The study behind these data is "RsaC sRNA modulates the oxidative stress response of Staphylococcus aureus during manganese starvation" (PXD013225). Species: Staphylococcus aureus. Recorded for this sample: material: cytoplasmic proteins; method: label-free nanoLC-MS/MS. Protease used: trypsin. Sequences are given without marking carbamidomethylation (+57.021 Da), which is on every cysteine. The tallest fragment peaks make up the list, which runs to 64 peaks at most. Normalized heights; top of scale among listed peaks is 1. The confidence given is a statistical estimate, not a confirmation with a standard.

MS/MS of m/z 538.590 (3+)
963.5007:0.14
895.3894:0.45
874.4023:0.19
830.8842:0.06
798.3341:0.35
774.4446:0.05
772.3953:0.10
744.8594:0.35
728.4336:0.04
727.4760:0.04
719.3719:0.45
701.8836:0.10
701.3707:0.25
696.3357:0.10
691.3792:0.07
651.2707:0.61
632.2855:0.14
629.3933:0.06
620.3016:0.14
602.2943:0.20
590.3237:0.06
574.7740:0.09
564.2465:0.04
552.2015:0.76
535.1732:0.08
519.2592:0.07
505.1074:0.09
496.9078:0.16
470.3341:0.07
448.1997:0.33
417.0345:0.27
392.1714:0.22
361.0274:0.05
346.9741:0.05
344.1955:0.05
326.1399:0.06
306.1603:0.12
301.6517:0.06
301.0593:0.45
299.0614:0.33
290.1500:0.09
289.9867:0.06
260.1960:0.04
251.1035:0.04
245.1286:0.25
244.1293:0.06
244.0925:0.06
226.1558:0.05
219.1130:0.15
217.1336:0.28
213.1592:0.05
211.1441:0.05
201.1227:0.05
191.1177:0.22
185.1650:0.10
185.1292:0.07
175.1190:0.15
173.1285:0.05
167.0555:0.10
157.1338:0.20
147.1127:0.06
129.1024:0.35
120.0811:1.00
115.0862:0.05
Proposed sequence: KDQFTVPFVCGCR
Estimated confidence: 99%
PTMs: only the fixed ones
Theoretical neutral mass: 1612.7490 Da
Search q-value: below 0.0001
Protein: Pyridoxal 5'-phosphate synthase subunit PdxS (pdxS, P60797)
Protein positions: 119-131
Neutral mass: 1612.748 Da
Matched peaks:
mz,ion
120.0811,imm. F
552.2015,y4+
651.2707,y5+
719.3719,b6+
895.3894,y7+
798.3341,y6+
448.1997,y7++
217.1336,int PF-CO
245.1286,int PF
392.1714,y3+
602.2943,b5-H2O+
175.1190,y1+
963.5007,b8+
620.3016,b5+
535.1732,y4-NH3+
691.3792,a6+
519.2592,b4+
244.0925,int DQ
301.6517,b5-H2O++
244.1293,b2+
326.1399,y5++
344.1955,a3+
201.1227,int TV
173.1285,int TV-CO